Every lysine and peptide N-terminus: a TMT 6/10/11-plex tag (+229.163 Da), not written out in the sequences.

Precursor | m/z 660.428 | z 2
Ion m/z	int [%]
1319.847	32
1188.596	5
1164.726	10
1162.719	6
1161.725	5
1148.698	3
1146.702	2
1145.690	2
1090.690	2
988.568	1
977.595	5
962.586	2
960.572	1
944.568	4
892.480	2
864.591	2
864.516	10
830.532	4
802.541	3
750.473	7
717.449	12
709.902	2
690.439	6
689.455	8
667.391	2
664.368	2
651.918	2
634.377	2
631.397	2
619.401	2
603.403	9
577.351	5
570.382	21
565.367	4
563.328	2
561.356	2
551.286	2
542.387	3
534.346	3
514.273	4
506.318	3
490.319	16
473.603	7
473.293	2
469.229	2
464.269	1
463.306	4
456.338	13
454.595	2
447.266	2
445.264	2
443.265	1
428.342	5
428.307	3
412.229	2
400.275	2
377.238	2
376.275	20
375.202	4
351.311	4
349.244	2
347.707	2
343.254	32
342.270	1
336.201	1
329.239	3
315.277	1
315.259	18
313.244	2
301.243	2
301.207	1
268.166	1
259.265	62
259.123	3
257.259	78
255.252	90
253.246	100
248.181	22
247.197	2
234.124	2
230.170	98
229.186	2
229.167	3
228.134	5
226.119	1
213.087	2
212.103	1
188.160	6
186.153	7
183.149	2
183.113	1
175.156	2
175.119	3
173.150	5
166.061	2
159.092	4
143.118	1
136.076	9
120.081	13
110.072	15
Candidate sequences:
  LLNFLNK: 0.99
Modified residues: only the fixed ones
Cleavages seen: 6 of 6
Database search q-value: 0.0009
Source protein: NAD(P)H-dependent D-xylose reductase (XR) (KIW84_022454, A0A9D4YCJ8)
Protein positions: 363-369
Taxon: Pisum sativum
Precursor neutral mass: 1318.841 Da
Residues whose order the peaks leave open: none
Explained peaks: 120.081: imm F; 230.170: intact tag; 315.259: a1; 343.254: b1; 375.202: internal-LNF; 376.275: y1; 428.342: a2; 456.338: b2; 473.293: y2-NH3; 490.319: y2; 542.387: a3; 570.382: b3; 603.403: y3; 651.918: precursor-NH3++; 689.455: a4; 717.449: b4; 750.473: y4; 802.541: a5; 830.532: b5; 864.516: y5; 944.568: b6; 960.572: y6-NH3; 977.595: y6; 1319.847: precursor

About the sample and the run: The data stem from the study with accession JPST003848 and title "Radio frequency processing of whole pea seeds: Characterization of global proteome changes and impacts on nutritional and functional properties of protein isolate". Sample: Lathyrus oleraceus subsp. oleraceus. Experimental condition: material: seed protein isolate. The proteins underwent trypsin digestion. The mass spectrometer was Q Exactive.